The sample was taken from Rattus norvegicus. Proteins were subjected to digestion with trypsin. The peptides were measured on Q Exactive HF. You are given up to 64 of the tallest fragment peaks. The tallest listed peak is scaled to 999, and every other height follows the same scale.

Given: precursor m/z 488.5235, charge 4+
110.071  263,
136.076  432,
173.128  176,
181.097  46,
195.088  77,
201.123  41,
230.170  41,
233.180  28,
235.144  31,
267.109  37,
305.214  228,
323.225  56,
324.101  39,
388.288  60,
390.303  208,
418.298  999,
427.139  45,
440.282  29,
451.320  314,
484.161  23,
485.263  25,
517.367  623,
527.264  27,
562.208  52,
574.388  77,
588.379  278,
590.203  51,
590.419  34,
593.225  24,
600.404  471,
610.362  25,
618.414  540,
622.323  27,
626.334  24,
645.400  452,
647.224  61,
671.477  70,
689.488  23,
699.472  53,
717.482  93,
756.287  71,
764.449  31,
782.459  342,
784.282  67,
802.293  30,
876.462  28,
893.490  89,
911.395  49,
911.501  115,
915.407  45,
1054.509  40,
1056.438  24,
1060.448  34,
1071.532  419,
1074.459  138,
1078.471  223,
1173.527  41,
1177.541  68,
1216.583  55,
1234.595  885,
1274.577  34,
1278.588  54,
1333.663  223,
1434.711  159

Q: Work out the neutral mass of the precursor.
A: 1950.065 Da = 4 × (m/z − 1.00728).

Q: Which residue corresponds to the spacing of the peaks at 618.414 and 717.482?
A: The residue matching the gap of 99.068 is valine (V), residue mass 99.068.

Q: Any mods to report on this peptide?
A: Yes. Reportable: a TMTpro tag on the N-terminus, carbamidomethylation on C6 and a TMTpro tag on K11.

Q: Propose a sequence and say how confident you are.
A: {"[TMTpro]-LVTVYC[Carbamidomethyl]EHGHK[TMTpro]": "secure, 99%"}

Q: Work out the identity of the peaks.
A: 418.298 b(1); 1234.595 y(7); 517.367 b(2); 618.414 b(3); 600.404 b(3)-H2O; 645.400 y(3); 136.076 immonium Y; 1071.532 y(6); 782.459 y(4); 451.320 y(1); 588.379 y(2); 110.071 immonium H; 305.214 intact tag; 1333.663 y(8); 390.303 a(1); 173.128 internal-VT-CO; 1434.711 y(9); 911.501 y(5); 717.482 b(4); 893.490 y(5)-H2O; 195.088 internal-HG; 1216.583 y(7)-H2O; 699.472 b(4)-H2O; 590.203 internal-YC[Carbamidomethyl]EH; 427.139 internal-C[Carbamidomethyl]EH; 201.123 internal-VT; 1054.509 y(6)-NH3; 324.101 internal-YC[Carbamidomethyl]; 267.109 internal-EH; 590.419 a(3); 764.449 y(4)-H2O; 527.264 y(6)-H2O^2; 689.488 a(4); 484.161 internal-C[Carbamidomethyl]EHG

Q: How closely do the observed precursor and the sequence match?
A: The calculated m/z equals 488.5233; accordingly, the error equals +0.3 ppm.

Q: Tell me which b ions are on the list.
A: b1, b2, b3 and b4.

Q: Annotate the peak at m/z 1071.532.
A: The ion at m/z 1071.532 is y(6), corresponding to the last 6 residues (CEHGHK), charge 1+.

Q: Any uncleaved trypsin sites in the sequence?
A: The peptide contains none.